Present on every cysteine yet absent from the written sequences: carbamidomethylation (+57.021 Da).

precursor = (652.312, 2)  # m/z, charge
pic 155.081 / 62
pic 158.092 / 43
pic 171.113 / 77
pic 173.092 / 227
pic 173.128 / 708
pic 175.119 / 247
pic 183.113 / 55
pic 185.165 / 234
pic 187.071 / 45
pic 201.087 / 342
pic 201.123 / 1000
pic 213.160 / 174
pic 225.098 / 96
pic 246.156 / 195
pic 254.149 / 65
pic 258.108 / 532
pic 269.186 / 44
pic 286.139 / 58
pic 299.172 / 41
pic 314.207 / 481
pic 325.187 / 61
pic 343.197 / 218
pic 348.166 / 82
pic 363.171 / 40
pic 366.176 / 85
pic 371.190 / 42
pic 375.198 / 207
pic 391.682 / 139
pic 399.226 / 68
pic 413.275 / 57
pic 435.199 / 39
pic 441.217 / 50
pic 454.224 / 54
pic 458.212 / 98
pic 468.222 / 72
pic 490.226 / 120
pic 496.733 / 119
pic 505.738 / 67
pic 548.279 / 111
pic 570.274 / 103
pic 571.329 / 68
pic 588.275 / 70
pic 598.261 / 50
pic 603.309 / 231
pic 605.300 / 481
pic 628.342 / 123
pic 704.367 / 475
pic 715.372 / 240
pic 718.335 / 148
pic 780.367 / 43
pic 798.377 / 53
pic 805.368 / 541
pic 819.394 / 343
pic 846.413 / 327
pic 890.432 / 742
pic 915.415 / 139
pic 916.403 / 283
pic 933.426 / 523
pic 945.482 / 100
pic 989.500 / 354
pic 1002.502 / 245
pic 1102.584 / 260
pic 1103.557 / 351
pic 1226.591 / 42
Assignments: 158.092 y1-NH3; 173.092 a2; 175.119 y1; 201.087 b2; 246.156 y2; 258.108 b3; 299.172 internal GIQ; 343.197 a4; 371.190 b4; 375.198 y3; 458.212 y8-H2O²⁺; 490.226 y4; 603.309 y5; 718.335 y6; 805.368 y7; 915.415 y8-H2O; 916.403 y8-NH3; 933.426 y8
Suggested sequence: AEGIQSDLDEAR
Confidence: 99%
Chemical formula: C52H86N16O23
Explained intensity: 33%
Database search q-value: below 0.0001
Protein: ATP synthase subunit b (atpF, Q5LNH2)
Protein positions: 66-77
Measured neutral mass: 1302.609 Da
Stretches of unproven order: A1-E2
Probable co-eluting peptide: TVLVADVGGTNTR, charge 2, m/z 651.85; its peaks: 201.123 b2; 314.207 b3; 413.275 b4; 548.279 y5; 605.300 y6; 704.367 y7; 819.394 y8; 890.432 y9; 989.500 y10; 1102.584 y11

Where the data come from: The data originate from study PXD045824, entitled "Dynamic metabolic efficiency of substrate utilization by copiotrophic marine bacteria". Organisms in this study: Alteromonas macleodii and Ruegeria pomeroyi DSS-3. The sample: strain: DSS-3; material: cells; medium: glucose + acetate. The peptides result from digestion with trypsin. Spectrometer: Orbitrap Fusion.